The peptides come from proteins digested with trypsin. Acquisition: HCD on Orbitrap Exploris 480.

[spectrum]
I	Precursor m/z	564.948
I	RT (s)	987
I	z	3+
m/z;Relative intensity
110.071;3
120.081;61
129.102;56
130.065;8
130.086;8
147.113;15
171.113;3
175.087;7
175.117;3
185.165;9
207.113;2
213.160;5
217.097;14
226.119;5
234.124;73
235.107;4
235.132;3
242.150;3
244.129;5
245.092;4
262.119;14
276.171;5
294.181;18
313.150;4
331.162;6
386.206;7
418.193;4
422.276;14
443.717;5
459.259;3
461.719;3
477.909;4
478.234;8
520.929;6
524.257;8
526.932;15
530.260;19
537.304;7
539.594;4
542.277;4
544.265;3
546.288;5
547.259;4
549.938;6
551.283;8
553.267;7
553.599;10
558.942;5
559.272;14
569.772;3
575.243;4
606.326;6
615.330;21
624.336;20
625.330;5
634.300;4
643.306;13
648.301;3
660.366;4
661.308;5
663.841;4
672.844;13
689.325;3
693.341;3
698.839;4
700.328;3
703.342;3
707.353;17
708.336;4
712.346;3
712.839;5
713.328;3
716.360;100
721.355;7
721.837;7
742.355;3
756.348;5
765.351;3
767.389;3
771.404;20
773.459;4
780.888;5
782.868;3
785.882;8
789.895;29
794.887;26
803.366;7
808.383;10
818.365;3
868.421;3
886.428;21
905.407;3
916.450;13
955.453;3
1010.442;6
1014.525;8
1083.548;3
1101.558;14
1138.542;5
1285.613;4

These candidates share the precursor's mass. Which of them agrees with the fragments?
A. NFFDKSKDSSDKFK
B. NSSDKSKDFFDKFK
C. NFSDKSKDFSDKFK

Option: C; peptide: NFSDKSKDFSDKFK.

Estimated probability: 99%
Labelled peaks:
716.360,y12^2+
234.124,a2
120.081,immonium F
129.102,y1-H2O
789.895,y13^2+
615.330,y10^2+
886.428,y7
771.404,y6
624.336,y5
294.181,y2
707.353,y12-H2O^2+
147.113,y1
526.932,y13^3+
559.272,parent-NH3^3+
217.097,int. FS-H2O
422.276,y3
1101.558,y9
262.119,b2
672.844,y11^2+
478.234,int. FSDK
130.086,y1-NH3
1014.525,y8
551.283,y9^2+
386.206,y6^2+
537.304,y4
331.162,int. SDK
606.326,y5-H2O
780.888,y13-H2O^2+
443.717,y7^2+
244.129,int. DK
558.942,parent-H2O^3+
276.171,y2-H2O
418.193,int. SDKS
313.150,int. SDK-H2O
245.092,b2-NH3
477.909,y12^3+
542.277,y9-H2O^2+
663.841,y11-H2O^2+
235.107,int. FS
575.243,b5-NH3
700.328,b12^2+
868.421,y7-H2O
1083.548,y9-H2O
459.259,int. DKSK
905.407,b8-NH3
765.351,b13-NH3^2+
461.719,b8^2+
207.113,int. FS-CO